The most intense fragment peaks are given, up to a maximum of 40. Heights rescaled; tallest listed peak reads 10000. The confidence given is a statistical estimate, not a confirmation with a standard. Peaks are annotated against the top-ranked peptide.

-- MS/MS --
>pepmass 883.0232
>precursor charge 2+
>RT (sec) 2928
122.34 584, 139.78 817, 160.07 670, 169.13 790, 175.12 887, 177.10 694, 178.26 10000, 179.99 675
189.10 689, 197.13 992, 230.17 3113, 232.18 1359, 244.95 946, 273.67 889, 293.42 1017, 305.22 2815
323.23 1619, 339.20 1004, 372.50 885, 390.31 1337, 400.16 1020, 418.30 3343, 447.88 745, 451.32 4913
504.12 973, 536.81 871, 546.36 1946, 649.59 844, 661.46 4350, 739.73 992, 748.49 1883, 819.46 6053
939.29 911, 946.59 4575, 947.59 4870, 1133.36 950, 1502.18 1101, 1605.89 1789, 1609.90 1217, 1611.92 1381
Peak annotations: y(1) (451.32); y(3) (661.46); y(4) (748.49); y(6) (946.59); b(1) (418.30); b(2) (546.36); b(5) (819.46); a(1) (390.31); whole tag (305.22); y(6) iso1 (947.59)
Interpretation: [+304.2071]-LQTGDPTSPIK[+304.2071]
P(correct): 99%
Mods: a TMTpro tag on the N-terminus and a TMTpro tag on K11
Chemical formula: C66[13C]14H135N15[15N]4O24
Monoisotopic mass: 1764.0278 Da
Error: +2.3 ppm
Matched intensity: 47%
Backbone bonds with an ion: 6 of 10
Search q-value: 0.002
Protein: Microtubule-associated tumor suppressor candidate 2 homolog (Mtus2, Q3UHD3)
Residues: 1317-1327
Residues the ladder does not order: T3-D5, P6-T7, P9-I10

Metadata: The sample originates from Mus musculus. Sample details: material: heart. Proteins were proteolysed with trypsin. Note that the data were acquired on Orbitrap Fusion Lumos with HCD fragmentation.